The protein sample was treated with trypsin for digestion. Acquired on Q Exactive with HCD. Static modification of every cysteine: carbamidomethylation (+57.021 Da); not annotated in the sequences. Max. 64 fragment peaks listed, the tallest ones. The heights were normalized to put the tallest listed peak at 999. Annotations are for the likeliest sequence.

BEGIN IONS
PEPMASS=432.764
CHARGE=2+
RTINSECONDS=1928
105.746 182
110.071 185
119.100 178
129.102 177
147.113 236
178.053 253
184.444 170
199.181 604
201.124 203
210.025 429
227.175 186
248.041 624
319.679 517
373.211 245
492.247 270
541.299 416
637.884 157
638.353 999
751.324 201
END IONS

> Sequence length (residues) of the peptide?
Number of residues: 8.

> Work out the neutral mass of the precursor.
Using (m/z − 1.00728) × 2, the mass is 863.513 Da.

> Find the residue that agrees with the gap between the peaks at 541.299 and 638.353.
For a gap of 97.054, the match is proline (P), with residue mass 97.053.

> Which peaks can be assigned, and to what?
| m/z | ion |
|---|---|
| 129.102 | y1-H2O |
| 147.113 | y1 |
| 199.181 | a2 |
| 227.175 | b2 |
| 319.679 | y6^2+ |
| 373.211 | y3 |
| 492.247 | int. PPAPE |
| 541.299 | y5 |
| 638.353 | y6 |

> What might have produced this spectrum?
1) IIPPAPEK (confidence 0.95)

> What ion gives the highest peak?
m/z 638.353 represents y6, namely the last 6 residues (PPAPEK), charge 1+.

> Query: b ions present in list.
b2.

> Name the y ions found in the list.
y1, y3, y5 and y6.